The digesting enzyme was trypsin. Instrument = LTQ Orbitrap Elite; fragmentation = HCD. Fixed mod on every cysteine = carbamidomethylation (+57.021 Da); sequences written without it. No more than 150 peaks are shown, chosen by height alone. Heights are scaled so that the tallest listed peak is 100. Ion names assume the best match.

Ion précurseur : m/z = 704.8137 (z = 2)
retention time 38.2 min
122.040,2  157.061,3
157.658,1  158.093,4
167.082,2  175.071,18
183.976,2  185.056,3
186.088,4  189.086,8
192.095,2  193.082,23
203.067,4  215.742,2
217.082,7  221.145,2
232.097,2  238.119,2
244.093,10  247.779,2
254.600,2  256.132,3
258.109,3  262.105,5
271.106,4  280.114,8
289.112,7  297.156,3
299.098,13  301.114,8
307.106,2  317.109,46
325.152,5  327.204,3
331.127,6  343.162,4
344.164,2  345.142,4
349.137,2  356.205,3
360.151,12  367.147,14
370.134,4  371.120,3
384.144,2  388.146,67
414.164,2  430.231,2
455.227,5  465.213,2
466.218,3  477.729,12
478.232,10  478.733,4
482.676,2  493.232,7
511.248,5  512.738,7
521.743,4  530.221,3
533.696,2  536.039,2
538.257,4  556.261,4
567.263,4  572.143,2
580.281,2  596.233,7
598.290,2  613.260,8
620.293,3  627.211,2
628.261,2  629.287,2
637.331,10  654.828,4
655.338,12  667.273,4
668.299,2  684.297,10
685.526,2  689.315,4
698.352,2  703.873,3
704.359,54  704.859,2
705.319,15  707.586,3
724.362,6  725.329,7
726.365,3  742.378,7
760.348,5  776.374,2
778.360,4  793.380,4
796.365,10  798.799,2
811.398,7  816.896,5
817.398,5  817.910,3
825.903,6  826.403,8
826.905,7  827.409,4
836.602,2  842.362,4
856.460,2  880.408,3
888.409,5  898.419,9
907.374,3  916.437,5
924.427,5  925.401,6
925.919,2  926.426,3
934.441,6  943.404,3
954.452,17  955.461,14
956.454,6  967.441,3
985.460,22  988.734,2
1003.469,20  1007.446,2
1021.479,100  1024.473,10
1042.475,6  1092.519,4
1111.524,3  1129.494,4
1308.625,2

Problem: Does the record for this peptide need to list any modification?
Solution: No.

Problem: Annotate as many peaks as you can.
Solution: 193.082 -> y2, 280.114 -> y3, 367.147 -> y4, 466.218 -> y5, 567.263 -> y6, 668.299 -> y7, 725.329 -> y8, 796.365 -> y9, 924.427 -> y11, 1021.479 -> y12, 1092.519 -> y13, 203.067 -> b2, 317.109 -> b3, 388.146 -> b4, 613.260 -> b7, 684.297 -> b8, 842.362 -> b10, 943.404 -> b11, 1042.475 -> b12, 1129.494 -> b13, 262.105 -> y3-H2O, 349.137 -> y4-H2O, 778.360 -> y9-H2O, 1003.469 -> y12-H2O, 185.056 -> b2-H2O, 299.098 -> b3-H2O, 370.134 -> b4-H2O, 371.120 -> b4-NH3, 596.233 -> b7-NH3, 667.273 -> b8-NH3, 925.401 -> b11-H2O, 1024.473 -> b12-H2O, 175.071 -> a2, 289.112 -> a3, 360.151 -> a4, 158.093 -> int(NA-CO), 186.088 -> int(NA), 297.156 -> int(APGA), 455.227 -> int(PGAAGT)

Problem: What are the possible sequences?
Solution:
  DSNAPGAAGTTVSSSS | confident

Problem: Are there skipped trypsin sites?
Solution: No.

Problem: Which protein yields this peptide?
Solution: Clathrin light chain (clc1, Q9USP6), residues 214 to 229.

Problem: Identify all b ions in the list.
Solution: b2, b3, b4, b7, b8, b10, b11, b12 and b13.